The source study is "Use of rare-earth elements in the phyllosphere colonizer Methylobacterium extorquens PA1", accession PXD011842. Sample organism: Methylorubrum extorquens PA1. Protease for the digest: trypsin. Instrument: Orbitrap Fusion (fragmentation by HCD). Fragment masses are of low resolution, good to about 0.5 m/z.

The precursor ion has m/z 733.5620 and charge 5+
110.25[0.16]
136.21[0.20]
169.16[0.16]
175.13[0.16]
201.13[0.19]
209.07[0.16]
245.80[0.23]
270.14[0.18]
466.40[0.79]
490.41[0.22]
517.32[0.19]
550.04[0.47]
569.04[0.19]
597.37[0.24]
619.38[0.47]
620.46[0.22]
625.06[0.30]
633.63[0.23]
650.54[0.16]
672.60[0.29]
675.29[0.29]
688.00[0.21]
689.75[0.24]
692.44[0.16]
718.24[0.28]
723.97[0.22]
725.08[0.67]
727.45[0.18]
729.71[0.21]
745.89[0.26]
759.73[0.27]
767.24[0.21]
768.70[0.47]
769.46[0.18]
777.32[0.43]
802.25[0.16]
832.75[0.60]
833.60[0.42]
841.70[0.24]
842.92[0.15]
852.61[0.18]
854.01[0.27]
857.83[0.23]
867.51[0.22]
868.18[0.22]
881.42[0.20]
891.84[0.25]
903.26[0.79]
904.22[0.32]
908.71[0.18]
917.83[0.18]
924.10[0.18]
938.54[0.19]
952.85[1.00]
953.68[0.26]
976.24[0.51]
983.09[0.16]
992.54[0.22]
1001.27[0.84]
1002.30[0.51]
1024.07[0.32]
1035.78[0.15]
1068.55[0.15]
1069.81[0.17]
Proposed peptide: HAGTVMPGFTHLQSAQPVTFGHHC(+57.02)LAYVEMLAR
Reliability: almost certain, 99%
Mods: carbamidomethylation on C24; Molecular formula: C163H247N47O44S3; Calculated mass: 3662.7697 Da; Mass error: +1.1 ppm; Cleavages seen: 15 of 32; Residues the ladder does not order: H1-A2, G3-V5, P7-H11, L12-Q13, S14-A15, F20-C24, L25-Y27, M30-A32
Fragment assignments:
immonium H: 110.25
immonium Y: 136.21
y1: 175.13
b2: 209.07
b5: 466.40
y4: 490.41
b11^2+: 569.04
b6: 597.37
y5: 619.38
y5 isotope: 620.46
b13^2+: 689.75
b15^2+: 768.70
b16^2+: 832.75
y14^2+: 852.61
b24^3+: 867.51
y7 or b17^2+: 881.42
y15^2+: 903.26
y16^2+: 952.85
b27^3+: 983.09
y17^2+: 1001.27